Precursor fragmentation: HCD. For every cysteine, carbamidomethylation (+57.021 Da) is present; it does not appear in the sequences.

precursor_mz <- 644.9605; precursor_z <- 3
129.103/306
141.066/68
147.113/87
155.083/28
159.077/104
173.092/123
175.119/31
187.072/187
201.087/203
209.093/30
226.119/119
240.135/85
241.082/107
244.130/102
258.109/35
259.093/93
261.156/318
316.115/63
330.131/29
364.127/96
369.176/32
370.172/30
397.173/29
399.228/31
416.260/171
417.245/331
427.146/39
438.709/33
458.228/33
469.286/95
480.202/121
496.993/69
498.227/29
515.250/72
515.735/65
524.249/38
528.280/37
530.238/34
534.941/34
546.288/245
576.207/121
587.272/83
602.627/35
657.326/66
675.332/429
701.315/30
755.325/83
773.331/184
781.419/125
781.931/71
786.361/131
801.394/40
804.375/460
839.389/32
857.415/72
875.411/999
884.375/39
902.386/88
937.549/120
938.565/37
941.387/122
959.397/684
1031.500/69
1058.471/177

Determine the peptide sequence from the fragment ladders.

The precursor is at m/z 644.9605, its charge is 3+, and its neutral mass is 1931.860 Da.

y-ion ladder, read starting at the C-terminus, from H2O plus a proton (19.018):
y1 147.113: +128.095 = K
y2 261.156: +114.043 = N
y? 417.245: +156.089 = possibly R, or G + V
y? 546.288: +129.043 = E
y? 675.332: +129.044 = E
y? 804.375: +129.043 = E
y? 875.411: +71.036 = A
y? 1031.500: +156.089 = possibly R, or G + V
MH+ exceeds the last y ion by 901.37, corresponding to residues not identified by this step

Starting from a proton (1.007), the b series reads from the N-terminus:
b? 187.072: +186.065 = possibly W, or A + D, or E + G
b? 316.115: +129.043 = E
b? 515.250: +199.135 = possibly A + K
b? 773.331: +258.081 = a gap consistent with E + E
b? 959.397: +186.066 = possibly W, or A + D, or E + G
b? 1058.471: +99.074 = V

Between the cleavages of b 773.331 and y 1031.500, by the precursor mass: 129.04 = E
Between the cleavages of b 959.397 and y 1031.500, by the precursor mass: 57.02 = G

These steps get as far as <186.065>E<199.135><258.081>EGVAEEE<156.089>NK, leaving the gaps open.

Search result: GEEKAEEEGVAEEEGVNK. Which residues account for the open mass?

GE weighs 186.064, for the gap of 186.065.
KA weighs 199.132, for the gap of 199.135.
EE weighs 258.085, for the gap of 258.081.
GV weighs 156.090, for the gap of 156.089.
Peptide mass: 1931.860 Da (calculated).

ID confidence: 0.99
Peak labels: 129.103 [y(1)-H2O+] | 147.113 [y(1)+] | 159.077 [a(2)+] | 173.092 [int. AE-CO] | 187.072 [b(2)+] | 201.087 [int. AE] | 241.082 [int. EE-H2O] | 244.130 [y(2)-NH3+] | 259.093 [int. EE] | 261.156 [y(2)+] | 316.115 [b(3)+] | 330.131 [int. AEE] | 417.245 [y(4)+] | 458.228 [int. EEKA] | 480.202 [b(9)++] | 515.250 [b(5)+] | 528.280 [y(5)-H2O+] | 546.288 [y(5)+] | 657.326 [y(6)-H2O+] | 675.332 [y(6)+] | 755.325 [b(7)-H2O+] | 773.331 [b(7)+] | 786.361 [y(7)-H2O+] | 804.375 [y(7)+] | 875.411 [y(8)+] | 941.387 [b(9)-H2O+] | 959.397 [b(9)+] | 1031.500 [y(10)+] | 1058.471 [b(10)+]